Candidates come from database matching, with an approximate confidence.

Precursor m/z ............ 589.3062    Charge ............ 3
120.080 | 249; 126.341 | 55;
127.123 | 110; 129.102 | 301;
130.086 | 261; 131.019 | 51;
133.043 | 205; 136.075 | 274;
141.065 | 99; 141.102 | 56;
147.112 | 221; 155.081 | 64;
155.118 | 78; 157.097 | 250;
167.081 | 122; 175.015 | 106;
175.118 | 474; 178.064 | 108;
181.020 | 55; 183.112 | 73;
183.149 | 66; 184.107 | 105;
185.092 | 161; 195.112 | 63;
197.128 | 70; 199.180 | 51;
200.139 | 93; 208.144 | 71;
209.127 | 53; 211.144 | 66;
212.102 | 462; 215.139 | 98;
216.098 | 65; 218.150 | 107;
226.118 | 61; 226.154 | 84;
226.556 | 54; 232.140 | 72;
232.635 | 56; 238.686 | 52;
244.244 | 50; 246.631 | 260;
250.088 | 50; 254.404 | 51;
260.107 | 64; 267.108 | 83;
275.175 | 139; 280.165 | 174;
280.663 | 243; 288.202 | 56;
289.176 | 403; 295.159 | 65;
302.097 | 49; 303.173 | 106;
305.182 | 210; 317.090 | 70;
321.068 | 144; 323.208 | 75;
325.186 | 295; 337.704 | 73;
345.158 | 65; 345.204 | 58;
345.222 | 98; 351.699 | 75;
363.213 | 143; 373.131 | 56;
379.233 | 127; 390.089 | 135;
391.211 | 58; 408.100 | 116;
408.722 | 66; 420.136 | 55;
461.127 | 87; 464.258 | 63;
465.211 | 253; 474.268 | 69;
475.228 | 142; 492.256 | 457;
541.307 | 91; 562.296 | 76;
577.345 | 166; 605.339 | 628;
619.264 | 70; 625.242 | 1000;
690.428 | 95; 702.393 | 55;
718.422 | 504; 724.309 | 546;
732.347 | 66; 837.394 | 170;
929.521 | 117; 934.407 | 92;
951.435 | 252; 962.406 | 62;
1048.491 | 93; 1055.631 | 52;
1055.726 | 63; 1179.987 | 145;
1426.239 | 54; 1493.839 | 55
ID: [Delta:H(2)C(2)]-KAHEILPNLVC[Carbamidomethyl]C[Carbamidomethyl]SAK
ID confidence: 90%
Mods: an acetaldehyde adduct on the N-terminus, carbamidomethylation on C11 and carbamidomethylation on C12
Monoisotopic mass: 1764.9015 Da
Error: -2.7 ppm
Intensity explained: 59%
Bond coverage: 14 of 14
Protein: T-complex protein 1 subunit theta (CCT8, P50990)
Protein positions: 138-152
Species: Homo sapiens
Measured neutral mass: 1764.897 Da
Order not fixed by the main ion series: none
Identified fragments: 625.242 (y5+); 605.339 (b5+); 724.309 (y6+); 718.422 (b6+); 212.102 (int(PN)); 492.256 (b4+); 129.102 (y1-H2O+); 325.186 (int(LPN)); 130.086 (y1-NH3+); 246.631 (b4++); 465.211 (y4+); 951.435 (y8+); 147.112 (y1+); 305.182 (y3+); 133.043 (imm. C(cam)); 837.394 (y7+); 577.345 (a5+); 321.068 (int(C[Carbamidomethyl]C[Carbamidomethyl])); 363.213 (b3+); 475.228 (b4-NH3+); 390.089 (int(C[Carbamidomethyl]C[Carbamidomethyl]S-H2O)); 929.521 (b8+); 408.100 (int(C[Carbamidomethyl]C[Carbamidomethyl]S)); 127.123 (a1+); 218.150 (y2+); 303.173 (b5++); 184.107 (int(PN-CO)); 690.428 (a6+); 1048.491 (y9+); 200.139 (y2-H2O+); 934.407 (y8-NH3+); 226.154 (b2+); 267.108 (int(HE)); 155.118 (b1+); 208.144 (b2-H2O+); 211.144 (int(LP)); 183.149 (int(LP-CO)); 260.107 (int(VC[Carbamidomethyl])); 464.258 (a4+); 345.204 (b3-H2O+); 420.136 (int(VC[Carbamidomethyl]C[Carbamidomethyl])); 209.127 (b2-NH3+)

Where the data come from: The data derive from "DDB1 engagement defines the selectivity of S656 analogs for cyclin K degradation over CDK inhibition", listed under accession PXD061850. Organism(s): Homo sapiens. Conditions of this sample: strain: OCI-AML5; material: cells. The peptides come from proteins digested with trypsin. MS instrument: Q Exactive HF | fragmentation: HCD.